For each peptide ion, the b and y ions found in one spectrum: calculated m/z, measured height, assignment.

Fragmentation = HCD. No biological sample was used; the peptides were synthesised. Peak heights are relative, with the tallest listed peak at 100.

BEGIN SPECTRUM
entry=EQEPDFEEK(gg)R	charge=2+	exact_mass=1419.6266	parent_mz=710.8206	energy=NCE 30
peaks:
Mz 1163.533 Int 21 (y8)
Mz 1034.490 Int 100 (y7)
Mz 937.437 Int 15 (y6)
Mz 822.410 Int 25 (y5)
Mz 675.342 Int 14 (y4)
Mz 546.299 Int 12 (y3)
Mz 517.749 Int 39 (y7²⁺)
Mz 417.257 Int 9 (y2)
Mz 411.709 Int 1 (y5²⁺)
Mz 387.151 Int 7 (b3)
Mz 258.108 Int 18 (b2)
Mz 175.119 Int 8 (y1)
END SPECTRUM

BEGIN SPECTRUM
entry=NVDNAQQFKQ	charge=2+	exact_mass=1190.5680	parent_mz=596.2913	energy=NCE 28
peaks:
Mz 978.464 Int 100 (y8)
Mz 917.411 Int 5 (b8)
Mz 863.437 Int 15 (y7)
Mz 770.343 Int 3 (b7)
Mz 749.394 Int 14 (y6)
Mz 678.357 Int 10 (y5)
Mz 642.284 Int 4 (b6)
Mz 550.298 Int 10 (y4)
Mz 539.270 Int 3 (y9²⁺)
Mz 514.226 Int 9 (b5)
Mz 443.188 Int 3 (b4)
Mz 422.240 Int 17 (y3)
Mz 329.146 Int 6 (b3)
Mz 275.171 Int 22 (y2)
Mz 214.119 Int 29 (b2)
Mz 147.076 Int 15 (y1)
END SPECTRUM

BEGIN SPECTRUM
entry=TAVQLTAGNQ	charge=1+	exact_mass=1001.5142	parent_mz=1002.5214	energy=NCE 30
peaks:
Mz 742.409 Int 19 (b8)
Mz 731.368 Int 18 (y7)
Mz 685.388 Int 27 (b7)
Mz 614.351 Int 59 (b6)
Mz 603.310 Int 39 (y6)
Mz 513.303 Int 100 (b5)
Mz 490.226 Int 72 (y5)
Mz 400.219 Int 99 (b4)
Mz 389.178 Int 21 (y4)
Mz 318.141 Int 33 (y3)
Mz 272.160 Int 64 (b3)
Mz 261.119 Int 40 (y2)
Mz 173.092 Int 41 (b2)
Mz 147.076 Int 23 (y1)
END SPECTRUM

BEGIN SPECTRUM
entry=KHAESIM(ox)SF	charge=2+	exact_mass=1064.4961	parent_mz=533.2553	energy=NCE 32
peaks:
Mz 900.424 Int 14 (b8)
Mz 813.392 Int 42 (b7)
Mz 666.357 Int 63 (b6)
Mz 553.273 Int 16 (b5)
Mz 466.241 Int 13 (b4)
Mz 450.716 Int 10 (b8²⁺)
Mz 407.200 Int 22 (b7²⁺)
Mz 400.154 Int 27 (y3)
Mz 337.198 Int 12 (b3)
Mz 333.682 Int 9 (b6²⁺)
Mz 266.161 Int 20 (b2)
Mz 253.118 Int 100 (y2)
Mz 166.086 Int 77 (y1)
END SPECTRUM

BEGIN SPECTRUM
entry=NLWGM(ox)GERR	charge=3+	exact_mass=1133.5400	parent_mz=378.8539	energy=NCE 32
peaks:
Mz 517.284 Int 7 (y4)
Mz 510.756 Int 5 (y8²⁺)
Mz 454.214 Int 50 (y7²⁺)
Mz 361.174 Int 100 (y6²⁺)
Mz 332.663 Int 5 (y5²⁺)
Mz 331.220 Int 21 (y2)
Mz 259.146 Int 17 (y4²⁺)
Mz 228.134 Int 12 (b2)
Mz 175.119 Int 67 (y1)
Mz 166.114 Int 29 (y2²⁺)
END SPECTRUM

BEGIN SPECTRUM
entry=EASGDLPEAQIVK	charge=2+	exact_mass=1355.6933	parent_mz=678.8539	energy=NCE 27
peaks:
Mz 1156.621 Int 12 (y11)
Mz 1069.589 Int 8 (y10)
Mz 1012.567 Int 5 (y9)
Mz 897.540 Int 13 (y8)
Mz 784.456 Int 100 (y7)
Mz 687.404 Int 4 (y6)
Mz 578.814 Int 2 (y11²⁺)
Mz 573.251 Int 9 (b6)
Mz 558.361 Int 7 (y5)
Mz 487.324 Int 4 (y4)
Mz 460.167 Int 8 (b5)
Mz 449.274 Int 5 (y8²⁺)
Mz 392.732 Int 14 (y7²⁺)
Mz 359.265 Int 6 (y3)
Mz 288.119 Int 4 (b3)
Mz 246.181 Int 8 (y2)
Mz 201.087 Int 16 (b2)
Mz 147.113 Int 8 (y1)
END SPECTRUM

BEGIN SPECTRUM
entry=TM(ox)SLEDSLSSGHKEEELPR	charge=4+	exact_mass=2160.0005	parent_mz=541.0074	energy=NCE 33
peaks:
Mz 900.479 Int 18 (y7)
Mz 856.908 Int 16 (y15²⁺)
Mz 792.387 Int 14 (y14²⁺)
Mz 780.308 Int 7 (b7)
Mz 772.384 Int 26 (y6)
Mz 734.873 Int 9 (y13²⁺)
Mz 693.276 Int 10 (b6)
Mz 691.357 Int 21 (y12²⁺)
Mz 643.341 Int 11 (y5)
Mz 634.815 Int 100 (y11²⁺)
Mz 591.299 Int 26 (y10²⁺)
Mz 578.249 Int 6 (b5)
Mz 547.783 Int 12 (y9²⁺)
Mz 519.272 Int 17 (y8²⁺)
Mz 514.298 Int 5 (y4)
Mz 490.251 Int 2 (y13³⁺)
Mz 461.241 Int 2 (y12³⁺)
Mz 450.743 Int 3 (y7²⁺)
Mz 449.206 Int 3 (b4)
Mz 423.546 Int 6 (y11³⁺)
Mz 385.256 Int 7 (y3)
Mz 336.122 Int 6 (b3)
Mz 272.172 Int 11 (y2)
Mz 249.090 Int 9 (b2)
Mz 175.119 Int 8 (y1)
END SPECTRUM

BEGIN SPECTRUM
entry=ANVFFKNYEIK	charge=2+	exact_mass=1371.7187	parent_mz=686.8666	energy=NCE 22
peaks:
Mz 1226.620 Int 79 (b10)
Mz 1113.536 Int 59 (b9)
Mz 984.494 Int 23 (b8)
Mz 821.430 Int 21 (b7)
Mz 707.388 Int 54 (b6)
Mz 666.346 Int 100 (y5)
Mz 651.348 Int 43 (y10²⁺)
Mz 552.303 Int 32 (y4)
Mz 544.792 Int 13 (y8²⁺)
Mz 389.239 Int 32 (y3)
Mz 260.197 Int 74 (y2)
Mz 147.113 Int 71 (y1)
END SPECTRUM

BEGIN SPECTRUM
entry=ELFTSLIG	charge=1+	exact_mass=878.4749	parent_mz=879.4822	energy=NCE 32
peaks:
Mz 804.450 Int 5 (b7)
Mz 691.366 Int 25 (b6)
Mz 578.282 Int 30 (b5)
Mz 491.250 Int 29 (b4)
Mz 390.202 Int 44 (b3)
Mz 302.207 Int 6 (y3)
Mz 243.134 Int 100 (b2)
Mz 189.123 Int 19 (y2)
END SPECTRUM